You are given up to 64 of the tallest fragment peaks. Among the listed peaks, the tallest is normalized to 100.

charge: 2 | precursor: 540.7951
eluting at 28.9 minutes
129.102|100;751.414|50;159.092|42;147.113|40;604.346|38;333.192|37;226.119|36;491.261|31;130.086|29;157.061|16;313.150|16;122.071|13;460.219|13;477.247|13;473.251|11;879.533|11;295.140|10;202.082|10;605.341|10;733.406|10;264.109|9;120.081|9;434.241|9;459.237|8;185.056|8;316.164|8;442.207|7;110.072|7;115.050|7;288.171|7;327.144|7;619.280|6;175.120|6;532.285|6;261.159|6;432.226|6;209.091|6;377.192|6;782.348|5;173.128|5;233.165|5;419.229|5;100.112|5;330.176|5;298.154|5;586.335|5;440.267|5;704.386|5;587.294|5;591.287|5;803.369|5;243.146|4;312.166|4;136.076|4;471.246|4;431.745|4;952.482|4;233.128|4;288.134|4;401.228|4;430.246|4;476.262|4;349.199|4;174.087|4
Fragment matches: 147.113 [y1], 333.192 [y2], 434.241 [y3], 491.261 [y4], 604.346 [y5], 751.414 [y6], 202.082 [b2], 330.176 [b3], 477.247 [b4], 129.102 [y1-H2O], 130.086 [y1-NH3], 316.164 [y2-NH3], 473.251 [y4-H2O], 586.335 [y5-H2O], 733.406 [y6-H2O], 431.745 [y7-NH3++], 185.056 [b2-NH3], 312.166 [b3-H2O], 313.150 [b3-NH3], 459.237 [b4-H2O], 460.219 [b4-NH3], 174.087 [a2], 532.285 [precursor-NH3++], 233.165 [internal-FL-CO], 243.146 [internal-NK], 261.159 [internal-FL], 288.134 [internal-TW], 419.229 [internal-FLGT], 120.081 [F immonium], 159.092 [W immonium]
Interpretation: SNKFLGTWK (very strong, 99%)
Mods: none; Mass error: -0.7 ppm; Intensity explained: 68%; Residues whose order the peaks leave open: S1-N2

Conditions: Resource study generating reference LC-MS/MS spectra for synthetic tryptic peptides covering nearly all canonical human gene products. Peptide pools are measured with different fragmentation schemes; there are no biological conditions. Method used for fragmentation: HCD. Origin: chemical peptide synthesis.